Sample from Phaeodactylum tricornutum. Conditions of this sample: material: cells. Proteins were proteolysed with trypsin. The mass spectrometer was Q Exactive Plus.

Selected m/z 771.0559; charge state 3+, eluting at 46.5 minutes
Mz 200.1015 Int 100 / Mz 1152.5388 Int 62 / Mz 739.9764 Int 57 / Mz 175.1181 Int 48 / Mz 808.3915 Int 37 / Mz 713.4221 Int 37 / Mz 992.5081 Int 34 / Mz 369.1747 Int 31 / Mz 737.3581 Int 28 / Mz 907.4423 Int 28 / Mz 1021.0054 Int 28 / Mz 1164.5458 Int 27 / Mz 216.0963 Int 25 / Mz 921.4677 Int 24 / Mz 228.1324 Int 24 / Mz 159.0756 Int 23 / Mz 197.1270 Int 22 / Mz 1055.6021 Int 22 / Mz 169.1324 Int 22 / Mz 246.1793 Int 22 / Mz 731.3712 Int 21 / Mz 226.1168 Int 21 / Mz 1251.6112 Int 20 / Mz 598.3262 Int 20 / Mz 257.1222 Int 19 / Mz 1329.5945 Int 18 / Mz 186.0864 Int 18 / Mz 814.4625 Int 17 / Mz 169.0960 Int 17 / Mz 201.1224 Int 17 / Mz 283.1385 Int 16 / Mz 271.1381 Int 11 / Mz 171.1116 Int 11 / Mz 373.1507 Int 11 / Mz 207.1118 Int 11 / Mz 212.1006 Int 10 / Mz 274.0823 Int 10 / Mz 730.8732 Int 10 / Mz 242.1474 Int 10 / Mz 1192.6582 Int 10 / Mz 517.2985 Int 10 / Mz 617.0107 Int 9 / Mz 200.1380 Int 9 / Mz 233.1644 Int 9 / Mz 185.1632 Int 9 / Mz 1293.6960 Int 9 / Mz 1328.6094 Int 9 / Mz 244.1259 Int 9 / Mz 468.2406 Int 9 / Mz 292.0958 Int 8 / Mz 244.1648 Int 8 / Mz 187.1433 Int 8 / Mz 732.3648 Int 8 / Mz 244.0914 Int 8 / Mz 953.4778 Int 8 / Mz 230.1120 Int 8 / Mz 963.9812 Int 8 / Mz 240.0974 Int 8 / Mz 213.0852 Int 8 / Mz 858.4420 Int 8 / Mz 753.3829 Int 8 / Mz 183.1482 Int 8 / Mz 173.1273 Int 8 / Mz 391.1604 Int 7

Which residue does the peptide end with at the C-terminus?
Lysine [K].

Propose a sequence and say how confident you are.
GAAAGGIC[Carbamidomethyl]C[Carbamidomethyl]SITHGALTPVD[Carbamidomethyl]VVK (85%) or other (15%)

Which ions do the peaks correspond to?
mz,ion
173.1273,y3++
186.0864,AGG internal
200.1015,b3
228.1324,GGI internal
242.1474,GAL internal
246.1793,y2
257.1222,AAGG internal
271.1381,b4
369.1747,PVD[Carbamidomethyl] internal
468.2406,PVD[Carbamidomethyl]V internal
517.2985,y4
814.4625,y7
907.4423,y16++
963.9812,y17++
1021.0054,y19++
1055.6021,y10
1192.6582,y11
1293.6960,y12

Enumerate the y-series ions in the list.
y2, y3, y4, y7, y10, y11, y12, y16, y17 and y19.